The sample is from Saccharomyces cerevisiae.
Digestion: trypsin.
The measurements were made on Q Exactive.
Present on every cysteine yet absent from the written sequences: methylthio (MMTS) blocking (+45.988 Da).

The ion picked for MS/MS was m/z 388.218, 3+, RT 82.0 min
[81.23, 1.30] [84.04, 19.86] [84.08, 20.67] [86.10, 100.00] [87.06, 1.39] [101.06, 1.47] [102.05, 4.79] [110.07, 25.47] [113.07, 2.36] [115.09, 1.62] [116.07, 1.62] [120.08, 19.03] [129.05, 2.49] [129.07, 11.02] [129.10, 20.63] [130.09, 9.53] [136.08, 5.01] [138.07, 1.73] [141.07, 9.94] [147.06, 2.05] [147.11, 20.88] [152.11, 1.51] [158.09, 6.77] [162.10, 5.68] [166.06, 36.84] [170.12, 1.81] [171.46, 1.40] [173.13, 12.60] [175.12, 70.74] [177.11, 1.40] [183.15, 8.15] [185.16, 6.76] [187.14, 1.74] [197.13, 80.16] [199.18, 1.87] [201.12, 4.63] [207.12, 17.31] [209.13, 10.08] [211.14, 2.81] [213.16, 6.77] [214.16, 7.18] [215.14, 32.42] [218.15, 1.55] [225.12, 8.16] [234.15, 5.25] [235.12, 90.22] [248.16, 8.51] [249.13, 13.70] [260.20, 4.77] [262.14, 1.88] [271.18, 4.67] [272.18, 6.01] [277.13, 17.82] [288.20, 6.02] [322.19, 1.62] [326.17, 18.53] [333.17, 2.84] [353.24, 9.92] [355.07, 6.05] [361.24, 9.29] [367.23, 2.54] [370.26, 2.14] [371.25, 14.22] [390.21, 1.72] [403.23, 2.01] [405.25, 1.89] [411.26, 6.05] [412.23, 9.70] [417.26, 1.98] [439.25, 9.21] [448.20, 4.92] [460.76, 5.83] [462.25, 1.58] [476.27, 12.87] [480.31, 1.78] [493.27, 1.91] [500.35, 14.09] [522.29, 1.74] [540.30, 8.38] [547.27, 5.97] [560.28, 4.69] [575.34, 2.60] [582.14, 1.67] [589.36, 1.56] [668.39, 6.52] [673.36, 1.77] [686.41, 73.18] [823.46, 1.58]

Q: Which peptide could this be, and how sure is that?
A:
* ELPHPIDLTK [90%]

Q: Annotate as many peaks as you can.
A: 147.11 is y1, 248.16 is y2, 361.24 is y3, 476.27 is y4, 589.36 is y5, 686.41 is y6, 823.46 is y7, 412.23 is y7²⁺, 460.76 is y8²⁺, 129.10 is y1-H2O, 130.09 is y1-NH3, 116.07 is y2-NH3²⁺, 668.39 is y6-H2O, 403.23 is y7-H2O²⁺, 225.12 is b2-H2O, 102.05 is a1, 215.14 is a2, 326.17 is PID internal, 439.25 is PIDL internal, 540.30 is PIDLT internal, 560.28 is PHPID internal, 84.04 is immonium E-H2O, 84.08 is immonium K-NH3, 86.10 is immonium L/I, 110.07 is immonium H

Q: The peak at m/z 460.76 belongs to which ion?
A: m/z 460.76 represents y8²⁺, namely the last 8 residues (PHPIDLTK), charge 2+.

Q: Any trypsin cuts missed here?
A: Zero missed sites.